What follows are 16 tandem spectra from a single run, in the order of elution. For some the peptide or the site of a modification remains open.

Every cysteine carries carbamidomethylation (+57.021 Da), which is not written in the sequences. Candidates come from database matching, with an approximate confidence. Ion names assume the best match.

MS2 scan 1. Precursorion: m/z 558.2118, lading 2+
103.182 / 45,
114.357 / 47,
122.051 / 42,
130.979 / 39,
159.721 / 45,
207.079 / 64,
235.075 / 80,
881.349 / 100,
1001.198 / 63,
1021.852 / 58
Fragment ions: 881.349 [y8], 235.075 [b2 +M(ox)S], 207.079 [a2]
Best match: M(ox)SPADGSM(ox)CK
Confidence: 0.60
Measured neutral mass: 1114.409 Da

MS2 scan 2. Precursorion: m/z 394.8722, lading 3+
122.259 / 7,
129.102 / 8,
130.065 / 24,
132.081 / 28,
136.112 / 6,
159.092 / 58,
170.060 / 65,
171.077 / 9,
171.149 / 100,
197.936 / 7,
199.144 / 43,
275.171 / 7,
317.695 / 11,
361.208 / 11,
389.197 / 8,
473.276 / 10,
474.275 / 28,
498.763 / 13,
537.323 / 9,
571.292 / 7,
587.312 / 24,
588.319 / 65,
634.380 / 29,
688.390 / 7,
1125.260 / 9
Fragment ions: 537.323 [y4], 634.380 [y5 +P], 317.695 [y5²⁺], 361.208 [y6²⁺ +S], 498.763 [y9²⁺ +SST], 129.102 [y1-H2O], 389.197 [p-NH3³⁺], 159.092 [immonium W]
Best match: WSSTSPHRPK
Confidence: 0.90
Bonds covered: 4 of 9; Measured neutral mass: 1181.595 Da

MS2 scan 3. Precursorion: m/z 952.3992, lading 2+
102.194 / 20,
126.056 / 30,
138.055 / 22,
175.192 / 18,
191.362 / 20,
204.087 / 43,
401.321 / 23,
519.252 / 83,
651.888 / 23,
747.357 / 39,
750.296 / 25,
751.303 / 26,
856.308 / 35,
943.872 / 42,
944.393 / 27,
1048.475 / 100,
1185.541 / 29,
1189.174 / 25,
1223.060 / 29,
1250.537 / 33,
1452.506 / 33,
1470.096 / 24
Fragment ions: 519.252 [y4], 747.357 [y6 +ID], 1048.475 [y9 +SDV], 1185.541 [y10 +H], 856.308 [b8], 943.872 [p-NH3²⁺]
Best match: ASDDSNEHSDVIDSQER
Confidence: 0.90
Bonds covered: 4 of 16; Measured neutral mass: 1902.784 Da

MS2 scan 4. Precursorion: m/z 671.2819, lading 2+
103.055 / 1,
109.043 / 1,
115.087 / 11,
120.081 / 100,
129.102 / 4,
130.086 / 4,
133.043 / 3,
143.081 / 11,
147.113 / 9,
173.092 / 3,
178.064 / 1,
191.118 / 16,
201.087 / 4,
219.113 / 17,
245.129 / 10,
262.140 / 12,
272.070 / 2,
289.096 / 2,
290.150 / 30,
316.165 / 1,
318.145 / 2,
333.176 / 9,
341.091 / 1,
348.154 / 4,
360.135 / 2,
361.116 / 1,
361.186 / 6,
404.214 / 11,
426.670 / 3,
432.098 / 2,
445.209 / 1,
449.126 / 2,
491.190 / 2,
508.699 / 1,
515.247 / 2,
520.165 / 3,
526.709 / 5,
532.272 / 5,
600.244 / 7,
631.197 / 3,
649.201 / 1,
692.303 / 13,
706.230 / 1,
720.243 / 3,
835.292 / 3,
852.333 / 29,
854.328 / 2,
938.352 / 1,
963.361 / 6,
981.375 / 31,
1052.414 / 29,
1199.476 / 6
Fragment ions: 147.113 [y1 +K], 262.140 [y2 +D], 333.176 [y3 +A], 404.214 [y4 +A], 532.272 [y5 +Q], 692.303 [y6 +C], 852.333 [y7 +C], 426.670 [y7²⁺], 981.375 [y8 +E], 491.190 [y8²⁺], 1052.414 [y9 +A], 526.709 [y9²⁺], 1199.476 [y10 +F], 600.244 [y10²⁺], 143.081 [b2 +AA], 290.150 [b3 +F], 361.186 [b4 +A], 938.352 [b8], 129.102 [y1-H2O], 130.086 [y1-NH3], 515.247 [y5-NH3], 963.361 [y8-H2O], 115.087 [a2], 173.092 [int(AE-CO)], 191.118 [int(AF-CO)], 201.087 [int(AE)], 219.113 [int(AF)], 289.096 [int(CQ)], 348.154 [int(FAE)], 360.135 [int(CQA)], 361.116 [int(AEC)], 449.126 [int(CCQ)], 520.165 [int(CCQA)], 120.081 [immonium F], 133.043 [immonium C(cam)]
Best match: AAFAECCQAADK
Confidence: 0.99
Bonds covered: 10 of 11; Measured neutral mass: 1340.549 Da

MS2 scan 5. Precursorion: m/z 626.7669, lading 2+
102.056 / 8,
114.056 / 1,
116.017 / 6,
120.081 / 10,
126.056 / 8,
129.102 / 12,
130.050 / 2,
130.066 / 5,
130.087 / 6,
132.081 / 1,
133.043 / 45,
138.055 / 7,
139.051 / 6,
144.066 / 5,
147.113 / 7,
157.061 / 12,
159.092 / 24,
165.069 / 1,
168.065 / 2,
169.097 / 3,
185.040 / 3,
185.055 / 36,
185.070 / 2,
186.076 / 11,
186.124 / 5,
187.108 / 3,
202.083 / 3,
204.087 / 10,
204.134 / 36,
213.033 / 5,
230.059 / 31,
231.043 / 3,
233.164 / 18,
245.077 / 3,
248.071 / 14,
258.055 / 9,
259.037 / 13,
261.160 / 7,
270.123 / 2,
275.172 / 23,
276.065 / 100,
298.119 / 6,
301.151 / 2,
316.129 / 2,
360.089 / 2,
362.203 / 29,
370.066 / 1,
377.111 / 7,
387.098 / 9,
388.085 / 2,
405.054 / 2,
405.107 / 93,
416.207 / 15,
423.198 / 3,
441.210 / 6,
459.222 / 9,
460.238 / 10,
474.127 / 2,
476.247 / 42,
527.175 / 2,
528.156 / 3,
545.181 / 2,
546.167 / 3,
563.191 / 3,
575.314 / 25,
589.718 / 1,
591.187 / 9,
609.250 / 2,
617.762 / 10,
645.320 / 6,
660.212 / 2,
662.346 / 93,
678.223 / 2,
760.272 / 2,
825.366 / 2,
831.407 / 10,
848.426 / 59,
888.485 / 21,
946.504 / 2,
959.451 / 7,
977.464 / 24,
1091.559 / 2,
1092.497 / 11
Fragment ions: 147.113 [y1 +K], 204.134 [y2 +G], 275.172 [y3 +A], 362.203 [y4 +S], 476.247 [y5 +N], 575.314 [y6 +V], 662.346 [y7 +S], 848.426 [y8 +W], 977.464 [y9 +E], 1092.497 [y10 +D], 276.065 [b2 +CD], 405.107 [b3 +E], 591.187 [b4 +W], 678.223 [b5 +S], 129.102 [y1-H2O], 130.087 [y1-NH3], 186.124 [y2-H2O], 187.108 [y2-NH3], 459.222 [y5-NH3], 645.320 [y7-NH3], 831.407 [y8-NH3], 416.207 [y8-NH3²⁺], 959.451 [y9-H2O], 258.055 [b2-H2O], 387.098 [b3-H2O], 660.212 [b5-H2O], 133.043 [a1], 248.071 [a2], 377.111 [a3], 563.191 [a4], 617.762 [p-H2O²⁺], 202.083 [int(NS)], 245.077 [int(DE)], 298.119 [int(EW-H2O)], 301.151 [int(SVN)], 316.129 [int(EW)], 102.056 [immonium E], 159.092 [immonium W]
Best match: CDEWSVNSAGK
Confidence: 0.99
Bonds covered: 10 of 10; Measured neutral mass: 1251.519 Da

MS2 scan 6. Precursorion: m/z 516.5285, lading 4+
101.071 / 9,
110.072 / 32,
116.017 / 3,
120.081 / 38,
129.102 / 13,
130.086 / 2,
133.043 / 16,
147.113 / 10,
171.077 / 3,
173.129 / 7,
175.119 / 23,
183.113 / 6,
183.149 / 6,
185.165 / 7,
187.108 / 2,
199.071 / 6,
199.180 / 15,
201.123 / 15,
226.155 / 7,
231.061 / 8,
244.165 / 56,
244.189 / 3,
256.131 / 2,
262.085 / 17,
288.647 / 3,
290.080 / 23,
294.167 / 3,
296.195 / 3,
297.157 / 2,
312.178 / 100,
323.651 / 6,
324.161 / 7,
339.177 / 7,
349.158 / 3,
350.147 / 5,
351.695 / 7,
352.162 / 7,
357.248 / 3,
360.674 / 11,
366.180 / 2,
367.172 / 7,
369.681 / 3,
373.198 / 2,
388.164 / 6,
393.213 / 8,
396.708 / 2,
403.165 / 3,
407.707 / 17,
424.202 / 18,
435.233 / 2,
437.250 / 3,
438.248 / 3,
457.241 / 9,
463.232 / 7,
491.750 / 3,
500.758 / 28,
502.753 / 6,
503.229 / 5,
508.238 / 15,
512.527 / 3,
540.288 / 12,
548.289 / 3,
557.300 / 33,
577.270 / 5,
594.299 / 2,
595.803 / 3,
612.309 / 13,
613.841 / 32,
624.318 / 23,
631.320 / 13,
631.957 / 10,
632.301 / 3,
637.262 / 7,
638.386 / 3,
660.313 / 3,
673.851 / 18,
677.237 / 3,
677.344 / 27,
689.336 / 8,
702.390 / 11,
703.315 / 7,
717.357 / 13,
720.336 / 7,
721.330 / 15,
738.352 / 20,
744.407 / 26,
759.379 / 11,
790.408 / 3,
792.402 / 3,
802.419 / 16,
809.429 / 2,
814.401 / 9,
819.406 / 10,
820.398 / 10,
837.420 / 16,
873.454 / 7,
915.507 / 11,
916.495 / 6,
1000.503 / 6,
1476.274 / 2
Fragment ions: 175.119 [y1 +R], 312.178 [y2 +H], 540.288 [y4 +LD], 677.344 [y5 +H], 339.177 [y5²⁺], 814.401 [y6 +H], 407.707 [y6²⁺], 457.241 [y7²⁺ +V], 1000.503 [y8 +S], 500.758 [y8²⁺], 557.300 [y9²⁺ +L], 613.841 [y10²⁺ +I], 367.172 [b3 +QTH], 594.299 [b5 +LN], 738.352 [b7 +SG], 369.681 [b7²⁺], 837.420 [b8 +V], 294.167 [y2-H2O], 491.750 [y8-H2O²⁺], 548.289 [y9-H2O²⁺], 349.158 [b3-H2O], 350.147 [b3-NH3], 463.232 [b4-NH3], 577.270 [b5-NH3], 288.647 [b5-H2O²⁺], 720.336 [b7-H2O], 721.330 [b7-NH3], 360.674 [b7-H2O²⁺], 819.406 [b8-H2O], 820.398 [b8-NH3], 101.071 [a1], 809.429 [a8], 173.129 [int(LS-CO)], 183.113 [int(LS-H2O)], 187.108 [int(SV)], 201.123 [int(LS)], 366.180 [int(HLD)], 437.250 [int(LSVH)], 110.072 [immonium H]
Best match: QTHLNSGVILSVHHLDHR
Confidence: 0.99
Bonds covered: 12 of 17; Measured neutral mass: 2062.085 Da

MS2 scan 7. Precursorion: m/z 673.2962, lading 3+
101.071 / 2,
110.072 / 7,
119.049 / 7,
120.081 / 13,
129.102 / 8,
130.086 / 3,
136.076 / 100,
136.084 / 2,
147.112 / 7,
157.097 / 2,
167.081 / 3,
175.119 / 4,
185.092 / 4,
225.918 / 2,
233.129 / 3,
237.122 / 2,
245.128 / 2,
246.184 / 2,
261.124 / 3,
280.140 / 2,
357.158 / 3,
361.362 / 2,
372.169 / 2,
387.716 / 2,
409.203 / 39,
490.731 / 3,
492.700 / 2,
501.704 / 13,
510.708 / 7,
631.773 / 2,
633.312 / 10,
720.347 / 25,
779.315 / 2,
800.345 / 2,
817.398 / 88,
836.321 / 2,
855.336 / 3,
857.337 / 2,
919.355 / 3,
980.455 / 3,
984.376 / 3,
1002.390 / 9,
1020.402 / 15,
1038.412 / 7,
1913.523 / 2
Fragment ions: 175.119 [y1 +R], 633.312 [y5], 720.347 [y6 +S], 817.398 [y7 +P], 409.203 [y7²⁺], 980.455 [y8 +Y], 490.731 [y8²⁺], 261.124 [b2 +YP], 779.315 [b7], 836.321 [b8 +G], 1038.412 [b10 +TT], 280.140 [y4-NH3²⁺], 919.355 [b9-H2O], 1020.402 [b10-H2O], 233.129 [a2], 157.097 [int(PS-CO)], 167.081 [int(PS-H2O)], 185.092 [int(PS)], 357.158 [int(PVC)], 101.071 [immonium Q], 136.076 [immonium Y]
Best match: YPVCGSDGTTYPSGCQLR
Confidence: 0.90
Bonds covered: 8 of 17; Measured neutral mass: 2016.867 Da

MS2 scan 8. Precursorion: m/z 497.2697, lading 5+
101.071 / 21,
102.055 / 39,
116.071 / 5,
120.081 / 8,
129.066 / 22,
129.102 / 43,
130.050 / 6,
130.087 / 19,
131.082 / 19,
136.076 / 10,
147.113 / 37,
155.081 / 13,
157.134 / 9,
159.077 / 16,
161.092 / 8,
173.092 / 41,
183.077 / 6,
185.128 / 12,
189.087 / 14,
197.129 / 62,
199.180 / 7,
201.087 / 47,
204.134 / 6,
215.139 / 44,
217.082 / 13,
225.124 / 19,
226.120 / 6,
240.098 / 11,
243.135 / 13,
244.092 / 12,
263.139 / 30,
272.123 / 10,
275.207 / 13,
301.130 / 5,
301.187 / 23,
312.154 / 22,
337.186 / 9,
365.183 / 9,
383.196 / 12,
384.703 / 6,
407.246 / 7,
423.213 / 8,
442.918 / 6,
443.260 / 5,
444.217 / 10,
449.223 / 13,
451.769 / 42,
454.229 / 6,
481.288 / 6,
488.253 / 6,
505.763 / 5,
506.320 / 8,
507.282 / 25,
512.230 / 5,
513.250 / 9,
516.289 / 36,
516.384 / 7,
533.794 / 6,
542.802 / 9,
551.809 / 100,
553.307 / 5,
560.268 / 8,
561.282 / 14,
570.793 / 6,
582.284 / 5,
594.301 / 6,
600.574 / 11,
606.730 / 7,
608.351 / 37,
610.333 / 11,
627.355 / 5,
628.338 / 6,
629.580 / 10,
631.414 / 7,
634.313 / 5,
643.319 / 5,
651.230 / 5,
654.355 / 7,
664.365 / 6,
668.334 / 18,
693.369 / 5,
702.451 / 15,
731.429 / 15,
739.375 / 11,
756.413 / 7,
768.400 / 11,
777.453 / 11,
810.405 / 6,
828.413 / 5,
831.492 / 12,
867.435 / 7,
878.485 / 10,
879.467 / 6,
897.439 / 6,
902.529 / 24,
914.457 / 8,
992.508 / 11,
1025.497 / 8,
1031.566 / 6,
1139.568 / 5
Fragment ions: 147.113 [y1 +K], 275.207 [y2 +K], 516.384 [y4 +KI], 631.414 [y5 +D], 702.451 [y6 +A], 831.492 [y7 +E], 902.529 [y8 +A], 451.769 [y8²⁺], 1031.566 [y9 +E], 516.289 [y9²⁺], 551.809 [y10²⁺ +A], 608.351 [y11²⁺ +I], 243.135 [b2 +EL], 505.763 [b9²⁺], 1139.568 [b10 +E], 634.313 [b11²⁺ +Q], 129.102 [y1-H2O], 130.087 [y1-NH3], 407.246 [y7-H2O²⁺], 443.260 [y8-NH3²⁺], 507.282 [y9-H2O²⁺], 542.802 [y10-H2O²⁺], 225.124 [b2-H2O], 312.154 [b3-H2O], 383.196 [b4-H2O], 512.230 [b5-H2O], 668.334 [b6-H2O], 879.467 [b8-NH3], 992.508 [b9-H2O], 561.282 [b10-H2O²⁺], 102.055 [a1], 215.139 [a2], 131.082 [int(SA-CO)], 157.134 [int(IA-CO)], 159.077 [int(SA)], 173.092 [int(AE-CO)], 183.077 [int(AE-H2O)], 185.128 [int(IA)], 201.087 [int(AE)], 244.092 [int(NE)], 272.123 [int(AEA)], 444.217 [int(SAER)], 454.229 [int(PLNE)], 481.288 [int(RPLN)], 582.284 [int(PLNEQ)], 101.071 [immonium Q]
Best match: ELSAERPLNEQIAEAEADKIKK
Confidence: 0.99
Bonds covered: 13 of 21; Measured neutral mass: 2481.312 Da

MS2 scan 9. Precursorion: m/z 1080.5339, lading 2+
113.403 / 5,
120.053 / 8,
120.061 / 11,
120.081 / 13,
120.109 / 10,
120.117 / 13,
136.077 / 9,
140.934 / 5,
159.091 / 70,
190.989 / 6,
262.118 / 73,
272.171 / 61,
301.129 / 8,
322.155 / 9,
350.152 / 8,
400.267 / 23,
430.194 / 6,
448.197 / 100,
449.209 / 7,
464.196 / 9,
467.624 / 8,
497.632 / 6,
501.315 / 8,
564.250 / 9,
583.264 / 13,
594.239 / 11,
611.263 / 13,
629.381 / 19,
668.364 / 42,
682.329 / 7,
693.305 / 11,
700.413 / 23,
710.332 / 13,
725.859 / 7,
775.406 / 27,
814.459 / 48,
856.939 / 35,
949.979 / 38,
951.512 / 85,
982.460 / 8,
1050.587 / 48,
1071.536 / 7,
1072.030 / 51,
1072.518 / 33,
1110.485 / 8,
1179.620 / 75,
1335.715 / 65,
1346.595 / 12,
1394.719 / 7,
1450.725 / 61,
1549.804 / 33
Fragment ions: 272.171 [y2 +PR], 400.267 [y3 +K], 501.315 [y4 +T], 629.381 [y5 +Q], 700.413 [y6 +A], 814.459 [y7 +N], 951.512 [y8 +H], 1050.587 [y9 +V], 1179.620 [y10 +E], 1335.715 [y12 +GV], 668.364 [y12²⁺], 1450.725 [y13 +D], 1549.804 [y14 +V], 775.406 [y14²⁺], 856.939 [y15²⁺ +Y], 949.979 [y16²⁺ +W], 262.118 [b2 +FN], 448.197 [b3 +W], 611.263 [b4 +Y], 710.332 [b5 +V], 1110.485 [b9], 1346.595 [b11 +VH], 430.194 [b3-H2O], 594.239 [b4-NH3], 693.305 [b5-NH3], 583.264 [a4], 1071.536 [p-H2O²⁺], 1072.030 [p-NH3²⁺], 301.129 [int(NW)], 322.155 [int(WY-CO)], 350.152 [int(WY)], 464.196 [int(NWY)], 120.081 [immonium F], 136.077 [immonium Y], 159.091 [immonium W]
Best match: FNWYVDGVEVHNAQTKPR
Confidence: 0.99
Bonds covered: 14 of 17; Measured neutral mass: 2159.053 Da

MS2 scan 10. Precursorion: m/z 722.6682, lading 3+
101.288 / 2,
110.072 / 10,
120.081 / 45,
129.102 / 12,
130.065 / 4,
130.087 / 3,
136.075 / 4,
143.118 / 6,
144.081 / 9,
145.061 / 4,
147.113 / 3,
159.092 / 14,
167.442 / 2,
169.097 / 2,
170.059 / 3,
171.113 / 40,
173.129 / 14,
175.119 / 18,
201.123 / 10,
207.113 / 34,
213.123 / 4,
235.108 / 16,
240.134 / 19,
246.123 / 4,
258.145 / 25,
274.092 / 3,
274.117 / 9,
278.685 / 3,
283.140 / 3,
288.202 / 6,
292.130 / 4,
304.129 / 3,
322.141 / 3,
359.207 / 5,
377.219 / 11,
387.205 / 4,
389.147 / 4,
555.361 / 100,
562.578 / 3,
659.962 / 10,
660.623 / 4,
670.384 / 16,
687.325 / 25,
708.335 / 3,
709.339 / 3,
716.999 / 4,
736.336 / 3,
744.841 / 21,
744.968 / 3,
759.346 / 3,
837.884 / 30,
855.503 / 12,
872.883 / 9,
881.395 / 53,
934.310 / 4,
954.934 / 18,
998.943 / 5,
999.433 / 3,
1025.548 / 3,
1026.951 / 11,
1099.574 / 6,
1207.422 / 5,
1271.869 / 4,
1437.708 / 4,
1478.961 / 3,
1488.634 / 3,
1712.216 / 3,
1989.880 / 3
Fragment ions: 175.119 [y1 +R], 288.202 [y2 +I], 555.361 [y5 +PAV], 670.384 [y6 +D], 855.503 [y8 +GK], 1099.574 [y10 +DE], 687.325 [y12²⁺ +NC], 744.841 [y13²⁺ +D], 837.884 [y14²⁺ +W], 881.395 [y15²⁺ +S], 954.934 [y16²⁺ +F], 1026.951 [y18²⁺ +GS], 171.113 [b2 +LG], 258.145 [b3 +S], 736.336 [y13-NH3²⁺], 872.883 [y15-NH3²⁺], 240.134 [b3-H2O], 387.205 [b4-H2O], 143.118 [a2], 716.999 [p-NH3³⁺], 145.061 [int(GS)], 169.097 [int(PA)], 207.113 [int(SF-CO)], 235.108 [int(SF)], 246.123 [int(SW-CO)], 274.117 [int(SW)], 292.130 [int(GSF)], 304.129 [int(SFS-H2O)], 322.141 [int(SFS)], 389.147 [int(SWD)], 120.081 [immonium F], 159.092 [immonium W]
Best match: LGSFSWDNCDEGKDPAVIR
Confidence: 0.99
Bonds covered: 13 of 18; Measured neutral mass: 2164.983 Da

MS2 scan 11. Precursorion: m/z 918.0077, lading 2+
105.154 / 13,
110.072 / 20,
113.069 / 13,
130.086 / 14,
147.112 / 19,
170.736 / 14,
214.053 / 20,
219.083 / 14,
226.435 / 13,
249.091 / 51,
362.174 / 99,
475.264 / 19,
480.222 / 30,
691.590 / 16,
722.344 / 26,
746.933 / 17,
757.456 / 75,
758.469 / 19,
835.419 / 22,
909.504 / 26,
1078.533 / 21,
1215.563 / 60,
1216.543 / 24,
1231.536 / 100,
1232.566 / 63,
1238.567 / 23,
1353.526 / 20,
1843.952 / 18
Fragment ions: 147.112 [y1 +K], 757.456 [y6], 746.933 [y12²⁺], 480.222 [b4], 722.344 [b6 +LE], 835.419 [b7 +I], 1078.533 [b9 +KD], 130.086 [y1-NH3], 909.504 [p-NH3²⁺], 110.072 [immonium H]
Best match: NEVHLEIKDPTWIIK
Confidence: 0.90
Bonds covered: 6 of 14; Measured neutral mass: 1834.001 Da

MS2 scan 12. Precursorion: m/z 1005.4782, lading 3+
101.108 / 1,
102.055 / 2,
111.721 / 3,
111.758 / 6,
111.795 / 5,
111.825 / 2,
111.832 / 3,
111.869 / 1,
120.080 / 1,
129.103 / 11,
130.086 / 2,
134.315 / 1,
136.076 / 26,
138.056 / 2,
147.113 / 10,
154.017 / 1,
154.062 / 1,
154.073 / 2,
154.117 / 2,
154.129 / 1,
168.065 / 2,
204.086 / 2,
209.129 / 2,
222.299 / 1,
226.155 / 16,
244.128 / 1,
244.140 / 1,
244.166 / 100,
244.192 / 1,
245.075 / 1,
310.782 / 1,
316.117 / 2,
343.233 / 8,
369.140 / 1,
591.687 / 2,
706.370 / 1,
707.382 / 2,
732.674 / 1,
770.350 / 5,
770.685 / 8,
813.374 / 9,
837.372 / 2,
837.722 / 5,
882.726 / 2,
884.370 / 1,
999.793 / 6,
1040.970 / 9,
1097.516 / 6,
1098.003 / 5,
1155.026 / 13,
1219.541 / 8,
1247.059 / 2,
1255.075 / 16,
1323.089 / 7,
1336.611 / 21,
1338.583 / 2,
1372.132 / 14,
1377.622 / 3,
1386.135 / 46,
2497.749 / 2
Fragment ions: 147.113 [y1 +K], 244.166 [y2 +P], 343.233 [y3 +V], 706.370 [y6 +EAY], 1040.970 [b17²⁺], 1097.516 [b18²⁺ +L], 1155.026 [b19²⁺ +D], 1219.541 [b20²⁺ +E], 1255.075 [b21²⁺ +A], 1336.611 [b22²⁺ +Y], 1386.135 [b23²⁺ +V], 129.103 [y1-H2O], 130.086 [y1-NH3], 226.155 [y2-H2O], 1377.622 [b23-NH3²⁺], 999.793 [p-NH3³⁺], 245.075 [int(DE)], 316.117 [int(DEA)], 101.108 [immonium K], 102.055 [immonium E], 120.080 [immonium F], 136.076 [immonium Y]
Best match: CCTESLVNRRPCFSALELDEAYVPK
Confidence: 0.90
Bonds covered: 8 of 24; Measured neutral mass: 3013.413 Da

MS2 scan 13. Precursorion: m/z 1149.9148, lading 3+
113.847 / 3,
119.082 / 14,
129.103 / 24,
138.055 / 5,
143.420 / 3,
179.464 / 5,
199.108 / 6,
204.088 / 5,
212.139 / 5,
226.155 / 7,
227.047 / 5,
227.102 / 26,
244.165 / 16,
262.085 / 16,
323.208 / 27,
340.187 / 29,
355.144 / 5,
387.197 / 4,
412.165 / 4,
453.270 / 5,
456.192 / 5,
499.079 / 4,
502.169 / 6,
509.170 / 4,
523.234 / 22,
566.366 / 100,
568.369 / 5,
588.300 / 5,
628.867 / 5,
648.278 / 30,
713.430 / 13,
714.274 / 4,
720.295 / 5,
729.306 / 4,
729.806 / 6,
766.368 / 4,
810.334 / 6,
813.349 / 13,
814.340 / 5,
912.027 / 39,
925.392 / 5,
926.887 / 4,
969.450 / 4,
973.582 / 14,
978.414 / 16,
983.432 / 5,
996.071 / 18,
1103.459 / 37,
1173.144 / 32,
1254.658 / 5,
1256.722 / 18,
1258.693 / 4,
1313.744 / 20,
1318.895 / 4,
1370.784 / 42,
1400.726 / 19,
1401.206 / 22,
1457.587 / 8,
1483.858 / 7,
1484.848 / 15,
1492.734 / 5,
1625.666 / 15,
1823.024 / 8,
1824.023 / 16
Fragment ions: 244.165 [y2 +PK], 566.366 [y5 +PPK], 713.430 [y6 +F], 973.582 [y8 +FL], 1256.722 [y11 +PSV], 628.867 [y11²⁺], 1313.744 [y12 +G], 1370.784 [y13 +G], 1483.858 [y14 +L], 1823.024 [y17 +PEL], 912.027 [y17²⁺], 996.071 [y19²⁺ +PA], 1173.144 [y22²⁺ +PPC], 1400.726 [y26²⁺], 262.085 [b2 +TC], 648.278 [b7], 1103.459 [b11], 1457.587 [b14 +PPC], 729.306 [b14²⁺], 1625.666 [b16 +PA], 813.349 [b16²⁺], 129.103 [y1-H2O], 226.155 [y2-H2O], 502.169 [b6-H2O], 720.295 [b14-H2O²⁺], 199.108 [int(PT)], 227.102 [int(PE)], 323.208 [int(KPP)], 340.187 [int(PEL)], 355.144 [int(CPP)], 453.270 [int(PELL)], 456.192 [int(PPTC)], 523.234 [int(PPCPA)], 729.806 [b14²⁺ iso1], 1824.023 [y17 iso1]
Best match: TCGGGSKPPTCPPCPAPELLGGPSVFLFPPKPK
Confidence: 0.90
Bonds covered: 13 of 32; Measured neutral mass: 3446.723 Da

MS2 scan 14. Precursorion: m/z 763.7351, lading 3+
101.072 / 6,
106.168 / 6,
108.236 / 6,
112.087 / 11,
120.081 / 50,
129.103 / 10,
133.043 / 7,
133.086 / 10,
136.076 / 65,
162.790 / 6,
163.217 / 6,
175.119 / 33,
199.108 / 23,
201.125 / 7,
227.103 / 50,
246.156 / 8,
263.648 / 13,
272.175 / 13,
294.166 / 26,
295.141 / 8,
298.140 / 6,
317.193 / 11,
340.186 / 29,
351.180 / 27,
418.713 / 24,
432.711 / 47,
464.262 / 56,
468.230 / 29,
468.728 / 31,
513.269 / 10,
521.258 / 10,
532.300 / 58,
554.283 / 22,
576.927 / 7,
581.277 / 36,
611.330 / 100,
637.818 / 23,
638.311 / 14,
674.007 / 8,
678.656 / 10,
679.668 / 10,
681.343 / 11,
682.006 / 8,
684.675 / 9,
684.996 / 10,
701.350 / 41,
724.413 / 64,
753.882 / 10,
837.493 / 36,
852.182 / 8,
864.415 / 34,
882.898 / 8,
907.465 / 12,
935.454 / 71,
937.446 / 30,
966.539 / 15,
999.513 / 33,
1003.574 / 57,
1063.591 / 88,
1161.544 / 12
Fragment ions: 294.166 [b2 +RH], 554.283 [b4 +PY], 701.350 [b5 +F], 351.180 [b5²⁺], 864.415 [b6 +Y], 432.711 [b6²⁺], 935.454 [b7 +A], 468.230 [b7²⁺], 1161.544 [b9 +PE], 581.277 [b9²⁺], 637.818 [b10²⁺ +L], 129.103 [y1-H2O], 298.140 [int(APE)], 340.186 [int(PEL)], 112.087 [immonium R-NH3], 120.081 [immonium F], 136.076 [immonium Y], 468.728 [b7²⁺ iso1]
Best match: RHPYFYAPELLFFAARYK
Confidence: 0.90
Bonds covered: 7 of 17; Measured neutral mass: 2288.183 Da

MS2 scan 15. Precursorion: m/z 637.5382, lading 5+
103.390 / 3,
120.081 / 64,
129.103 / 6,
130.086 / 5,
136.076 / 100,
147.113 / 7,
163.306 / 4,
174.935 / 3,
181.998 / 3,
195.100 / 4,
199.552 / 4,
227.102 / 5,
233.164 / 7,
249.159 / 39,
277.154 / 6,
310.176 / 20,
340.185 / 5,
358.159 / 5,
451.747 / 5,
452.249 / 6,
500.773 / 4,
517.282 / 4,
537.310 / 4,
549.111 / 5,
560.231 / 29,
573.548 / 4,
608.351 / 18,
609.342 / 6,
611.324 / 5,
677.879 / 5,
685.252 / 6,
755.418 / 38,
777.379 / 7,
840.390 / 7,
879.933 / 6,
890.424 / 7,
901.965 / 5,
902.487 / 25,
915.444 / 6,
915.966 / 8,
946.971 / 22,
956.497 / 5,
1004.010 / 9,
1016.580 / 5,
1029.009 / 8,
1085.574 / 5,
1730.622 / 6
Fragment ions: 147.113 [y1 +K], 310.176 [y2 +Y], 537.310 [y4 +AR], 608.351 [y5 +A], 755.418 [y6 +F], 902.487 [y7 +F], 451.747 [y7²⁺], 677.879 [y11²⁺], 277.154 [b2 +YL], 879.933 [b13²⁺], 129.103 [y1-H2O], 130.086 [y1-NH3], 517.282 [b8-H2O²⁺], 249.159 [a2], 227.102 [int(PE)], 340.185 [int(PEL)], 120.081 [immonium F], 136.076 [immonium Y]
Best match: YLYEVARRHPYFYAPELLFFAARYK
Confidence: 0.90
Bonds covered: 9 of 24; Measured neutral mass: 3182.655 Da

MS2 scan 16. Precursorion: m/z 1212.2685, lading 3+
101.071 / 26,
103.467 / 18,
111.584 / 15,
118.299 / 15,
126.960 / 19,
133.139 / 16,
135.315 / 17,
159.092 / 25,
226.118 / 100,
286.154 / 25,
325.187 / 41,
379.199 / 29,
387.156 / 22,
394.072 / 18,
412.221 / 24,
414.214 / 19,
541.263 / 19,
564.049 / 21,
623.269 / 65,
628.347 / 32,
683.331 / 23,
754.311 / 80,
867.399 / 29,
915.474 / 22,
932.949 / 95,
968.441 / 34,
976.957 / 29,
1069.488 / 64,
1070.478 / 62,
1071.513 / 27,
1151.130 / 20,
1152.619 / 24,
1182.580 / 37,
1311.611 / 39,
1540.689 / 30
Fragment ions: 379.199 [y3 +TMK], 623.269 [y5 +DE], 754.311 [y6 +M], 867.399 [y7 +L], 968.441 [y8 +T], 1069.488 [y9 +T], 1182.580 [y10 +L], 1311.611 [y11 +E], 932.949 [y16²⁺], 286.154 [b2 +WV], 414.214 [b3 +Q], 628.347 [b5 +TL], 226.118 [int(PQ)], 325.187 [int(PQV)], 412.221 [int(SPQV)], 683.331 [int(PQVTQE)], 101.071 [immonium Q], 159.092 [immonium W]
Best match: WVQTLSEQVQEELLSPQVTQELTTLMDETMK
Confidence: 0.90
Bonds covered: 12 of 30; Measured neutral mass: 3633.784 Da

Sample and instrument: Taxonomy: Macaca mulatta. Experimental condition: material: cerebrospinal fluid. Digestion enzyme: trypsin. Instrument: Q Exactive (fragmentation by HCD).